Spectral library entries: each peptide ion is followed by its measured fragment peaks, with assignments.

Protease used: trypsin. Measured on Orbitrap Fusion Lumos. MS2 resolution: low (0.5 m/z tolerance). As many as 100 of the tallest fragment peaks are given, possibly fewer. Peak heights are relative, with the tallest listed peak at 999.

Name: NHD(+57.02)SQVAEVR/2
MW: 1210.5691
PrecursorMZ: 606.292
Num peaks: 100
175.1 56 y1
235.1 84 b2-NH3
252.1 228 b2
274.2 119 y2
403.3 47 y3
406.2 35 b3-H2O
407.2 60 b3-NH3
421.3 35
424.2 112 b3
443.3 42
451.4 47
454.1 36
460.9 42
466.4 59
472.0 71
474.3 114 y4
476.2 44
478.7 39
481.1 45
483.3 41 a4
484.3 52
486.3 36
487.3 33
490.1 44
492.5 56
496.9 38
498.2 60
499.5 50
506.0 62
508.0 34
509.1 60
511.1 74
514.4 48
516.7 41
518.8 56
523.2 59
524.3 40
525.8 73
530.5 94
531.6 52
534.6 52
536.7 81
538.0 44
540.5 100 y9-H2O++
541.4 46
544.6 64
545.5 122
547.3 39
549.5 391 y9++
552.5 59
554.4 234
558.6 55
560.1 92
561.1 52
563.0 56
565.5 138
567.5 87
568.7 56
570.6 83
572.3 81
573.5 158 y5
580.4 265
583.5 93
584.4 45
589.1 450
589.8 177
593.3 54
598.0 792
600.2 81
616.5 60
621.2 56 b5-H2O
624.7 34
628.4 36
639.3 89 b5
663.2 37
687.4 39
693.4 45
701.5 117 y6
709.4 84
722.4 81
738.4 79 b6
742.7 63
770.2 37
775.2 39
778.3 44
788.4 398 y7
792.3 37 b7-NH3
809.5 55 b7
812.2 54
821.5 63
824.6 36
850.4 56
867.5 55
920.4 46 b8-H2O
938.5 86 b8
943.6 45
960.5 999 y8
970.5 37
998.5 56
1037.6 45 b9
How sure: 0.90